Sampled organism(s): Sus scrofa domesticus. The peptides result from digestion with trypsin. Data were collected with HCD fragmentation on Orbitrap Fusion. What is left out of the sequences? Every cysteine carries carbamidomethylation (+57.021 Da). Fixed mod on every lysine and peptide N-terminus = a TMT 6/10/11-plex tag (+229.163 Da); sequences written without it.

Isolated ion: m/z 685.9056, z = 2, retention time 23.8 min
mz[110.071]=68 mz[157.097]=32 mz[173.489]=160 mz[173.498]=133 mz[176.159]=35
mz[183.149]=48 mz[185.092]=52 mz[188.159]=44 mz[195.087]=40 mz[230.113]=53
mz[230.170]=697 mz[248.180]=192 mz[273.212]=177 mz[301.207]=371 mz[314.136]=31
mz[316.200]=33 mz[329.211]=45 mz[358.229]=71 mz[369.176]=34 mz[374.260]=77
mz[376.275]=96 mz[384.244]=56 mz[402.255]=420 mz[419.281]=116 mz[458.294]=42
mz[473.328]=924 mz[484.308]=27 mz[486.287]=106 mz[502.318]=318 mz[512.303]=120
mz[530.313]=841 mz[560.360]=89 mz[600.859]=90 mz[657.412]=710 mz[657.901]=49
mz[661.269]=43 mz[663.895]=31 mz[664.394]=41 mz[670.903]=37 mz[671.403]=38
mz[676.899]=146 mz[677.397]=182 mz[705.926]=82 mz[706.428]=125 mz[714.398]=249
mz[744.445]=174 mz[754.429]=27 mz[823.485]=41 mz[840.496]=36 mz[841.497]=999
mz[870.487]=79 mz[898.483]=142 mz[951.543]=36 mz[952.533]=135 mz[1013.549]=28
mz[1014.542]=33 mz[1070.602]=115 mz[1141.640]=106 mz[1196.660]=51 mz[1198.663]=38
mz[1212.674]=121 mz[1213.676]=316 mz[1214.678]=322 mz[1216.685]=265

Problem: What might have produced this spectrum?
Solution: ATQPSPSPK
Confidence: 99%

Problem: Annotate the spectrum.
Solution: PS-CO internal (157.10); PS internal (185.09); TQ internal (230.11); intact tag (230.17); a1 (273.21); b1 (301.21); y4 2+ (329.21); PSPS internal (369.18); a2 (374.26); y1 (376.28); b2-H2O (384.24); b2 (402.26); y2 (473.33); a3 (502.32); b3-H2O (512.30); b3 (530.31); y3 (560.36); y4 (657.41); p-H2O 2+ (676.90); p-NH3 2+ (677.40); b5 (714.40); y5 (744.45); y6-H2O (823.49); y6 (841.50); a7 (870.49); b7 (898.48); y7-H2O (951.54); y7-NH3 (952.53); y8 (1070.60)